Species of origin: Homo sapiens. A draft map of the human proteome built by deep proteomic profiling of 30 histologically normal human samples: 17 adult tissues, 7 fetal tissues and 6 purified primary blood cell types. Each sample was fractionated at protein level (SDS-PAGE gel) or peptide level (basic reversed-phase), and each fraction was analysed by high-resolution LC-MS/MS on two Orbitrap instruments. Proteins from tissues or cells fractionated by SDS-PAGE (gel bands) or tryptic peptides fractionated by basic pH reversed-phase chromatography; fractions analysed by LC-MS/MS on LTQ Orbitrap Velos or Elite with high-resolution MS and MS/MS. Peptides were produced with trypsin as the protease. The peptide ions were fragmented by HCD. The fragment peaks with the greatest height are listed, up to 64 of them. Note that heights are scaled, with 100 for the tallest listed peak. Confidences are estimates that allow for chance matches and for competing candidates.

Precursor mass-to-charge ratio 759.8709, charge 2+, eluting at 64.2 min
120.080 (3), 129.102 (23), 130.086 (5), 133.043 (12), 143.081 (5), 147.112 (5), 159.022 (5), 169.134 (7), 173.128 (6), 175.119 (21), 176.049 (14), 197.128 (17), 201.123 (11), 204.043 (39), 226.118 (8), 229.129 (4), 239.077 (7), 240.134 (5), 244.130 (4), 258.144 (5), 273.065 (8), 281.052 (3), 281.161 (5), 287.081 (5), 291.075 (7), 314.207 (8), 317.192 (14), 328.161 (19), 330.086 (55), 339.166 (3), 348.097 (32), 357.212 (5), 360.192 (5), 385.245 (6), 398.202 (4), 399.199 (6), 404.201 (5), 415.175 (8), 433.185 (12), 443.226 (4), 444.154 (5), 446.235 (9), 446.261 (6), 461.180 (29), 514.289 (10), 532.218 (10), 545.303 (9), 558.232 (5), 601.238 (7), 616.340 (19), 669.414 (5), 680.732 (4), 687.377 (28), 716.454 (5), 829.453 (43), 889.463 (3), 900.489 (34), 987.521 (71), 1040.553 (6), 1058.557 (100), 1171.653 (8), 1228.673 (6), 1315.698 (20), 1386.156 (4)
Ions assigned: y1 +R (175.119) | y3 +AA (317.192) | y4 +E (446.235) | y5 +V (545.303) | y6 +A (616.340) | y7 +A (687.377) | y9 +AA (829.453) | y10 +A (900.489) | y11 +S (987.521) | y12 +A (1058.557) | y14 +GI (1228.673) | y15 +S (1315.698) | b1 +(+43.01)-C(+57.02) (204.043) | b2 +S (291.075) | b3 +G (348.097) | b4 +I (461.180) | b5 +A (532.218) | y2-NH3 (229.129) | y12-H2O (1040.553) | b2-H2O (273.065) | b3-H2O (330.086) | b6-H2O (601.238) | a1 (176.049) | a4 (433.185) | int AA (143.081) | int SGI-H2O (240.134) | int SGI (258.144) | immonium C(cam) (133.043)
Matches:
1. (+43.01)-C(+57.02)SGIASAAAAAVEAAR (99%)
Modifications: carbamylation on the N-terminus and carbamidomethylation on C1; Molecular formula: C60H103N21O23S; Theoretical neutral mass: 1517.7256 Da; Backbone bonds with an ion: 13 of 15; Protein match: Nicotinate-nucleotide pyrophosphorylase [carboxylating] (QPRT, Q15274); Residues: 111-126; Protein's organism: Homo sapiens